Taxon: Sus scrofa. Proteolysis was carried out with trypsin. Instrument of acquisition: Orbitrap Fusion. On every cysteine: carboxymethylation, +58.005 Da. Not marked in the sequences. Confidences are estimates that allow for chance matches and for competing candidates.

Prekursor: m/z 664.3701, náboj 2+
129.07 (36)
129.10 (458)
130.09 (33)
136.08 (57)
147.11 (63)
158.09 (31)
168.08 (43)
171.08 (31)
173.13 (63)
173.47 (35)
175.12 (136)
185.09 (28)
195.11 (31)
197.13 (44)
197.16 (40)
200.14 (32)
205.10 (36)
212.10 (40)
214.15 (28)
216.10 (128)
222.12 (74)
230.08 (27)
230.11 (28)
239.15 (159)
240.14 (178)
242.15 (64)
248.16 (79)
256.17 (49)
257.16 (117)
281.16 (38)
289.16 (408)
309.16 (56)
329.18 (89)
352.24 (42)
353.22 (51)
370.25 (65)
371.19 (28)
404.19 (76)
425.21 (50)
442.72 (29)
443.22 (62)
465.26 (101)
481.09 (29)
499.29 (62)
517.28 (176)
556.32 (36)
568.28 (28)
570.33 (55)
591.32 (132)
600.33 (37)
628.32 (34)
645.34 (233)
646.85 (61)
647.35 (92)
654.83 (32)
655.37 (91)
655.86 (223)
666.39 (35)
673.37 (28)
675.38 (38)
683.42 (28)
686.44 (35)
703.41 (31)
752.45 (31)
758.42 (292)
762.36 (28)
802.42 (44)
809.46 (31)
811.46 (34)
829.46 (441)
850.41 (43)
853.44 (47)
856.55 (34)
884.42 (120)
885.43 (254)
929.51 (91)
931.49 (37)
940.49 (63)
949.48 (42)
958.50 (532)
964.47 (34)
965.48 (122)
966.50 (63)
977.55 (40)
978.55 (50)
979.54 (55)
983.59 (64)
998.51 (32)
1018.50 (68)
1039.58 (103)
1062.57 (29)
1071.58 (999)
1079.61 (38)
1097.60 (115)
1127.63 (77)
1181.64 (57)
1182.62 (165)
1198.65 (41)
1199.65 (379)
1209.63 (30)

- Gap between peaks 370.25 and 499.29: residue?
  It works out to 129.04, which fits glutamate (E) (residue mass 129.04).

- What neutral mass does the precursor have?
  The calculation (m/z − 1.00728) × 2 returns 1326.726 Da.

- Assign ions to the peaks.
  175.12: y1
289.16: y3
404.19: y4
517.28: y5
645.34: y6
758.42: y7
829.46: y8
958.50: y9
1071.58: y10
1199.65: y11
600.33: y11++
257.16: b2
370.25: b3
499.29: b4
570.33: b5
683.42: b6
1039.58: b9
158.09: y1-NH3
628.32: y6-NH3
940.49: y9-H2O
1181.64: y11-H2O
1182.62: y11-NH3
591.32: y11-H2O++
239.15: b2-H2O
240.14: b2-NH3
352.24: b3-H2O
353.22: b3-NH3
666.39: b6-NH3
655.37: p-H2O++
655.86: p-NH3++
214.15: internal-QL-CO
230.08: internal-DGG
242.15: internal-QL
371.19: internal-QLE

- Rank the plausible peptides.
  KQLEALQLDGGR (0.99)

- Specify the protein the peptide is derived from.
  Keratin, type II cytoskeletal 7 (A0A8D0WWS4), residues 153 to 164; number of other genes with the same peptide: 5.

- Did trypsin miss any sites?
  No cut occurred after K1, so the count is 1.

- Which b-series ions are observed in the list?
  b2, b3, b4, b5, b6 and b9.